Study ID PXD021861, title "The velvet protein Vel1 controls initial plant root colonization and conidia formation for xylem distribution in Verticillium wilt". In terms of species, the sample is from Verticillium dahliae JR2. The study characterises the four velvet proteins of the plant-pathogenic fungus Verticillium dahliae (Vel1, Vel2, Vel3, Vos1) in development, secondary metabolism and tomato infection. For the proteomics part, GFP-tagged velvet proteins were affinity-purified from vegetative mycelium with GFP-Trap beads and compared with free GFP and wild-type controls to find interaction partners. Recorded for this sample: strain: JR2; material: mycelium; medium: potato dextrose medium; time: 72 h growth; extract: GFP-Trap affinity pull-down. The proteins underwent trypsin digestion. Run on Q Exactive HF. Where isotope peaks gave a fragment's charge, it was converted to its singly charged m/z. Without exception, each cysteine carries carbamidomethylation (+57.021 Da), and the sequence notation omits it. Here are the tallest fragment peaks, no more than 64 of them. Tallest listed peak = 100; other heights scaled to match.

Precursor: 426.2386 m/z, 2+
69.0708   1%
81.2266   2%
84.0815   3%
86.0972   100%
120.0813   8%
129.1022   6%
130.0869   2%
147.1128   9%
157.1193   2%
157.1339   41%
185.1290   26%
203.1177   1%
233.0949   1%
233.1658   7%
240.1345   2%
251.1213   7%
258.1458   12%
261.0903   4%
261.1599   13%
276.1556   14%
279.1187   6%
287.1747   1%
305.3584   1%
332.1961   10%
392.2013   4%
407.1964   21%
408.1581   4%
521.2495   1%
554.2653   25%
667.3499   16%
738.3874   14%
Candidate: LAIFMEK (confident, 99%)
Modified residues: none; Formula: C40H66N8O10S; Monoisotopic mass: 850.4623 Da; Intensity explained: 97%; Protein match: 40S ribosomal protein S6 (BJF96_g298, A0A366NXJ3); Residues the ladder does not order: none
Peaks accounted for:
84.08	imm(K-NH3)
86.10	imm(L/I)
120.08	imm(F)
129.10	y(1)-H2O+
130.09	y(1)-NH3+
147.11	y(1)+
157.13	a(2)+
185.13	b(2)+
233.09	int(ME-CO)
233.17	int(IF-CO)
251.12	int(FM-CO)
258.15	y(2)-H2O+
261.09	int(ME)
261.16	int(IF)
276.16	y(2)+
279.12	int(FM)
332.20	int(AIF)
392.20	int(IFM)
407.20	y(3)+
408.16	int(FME)
554.27	y(4)+
667.35	y(5)+
738.39	y(6)+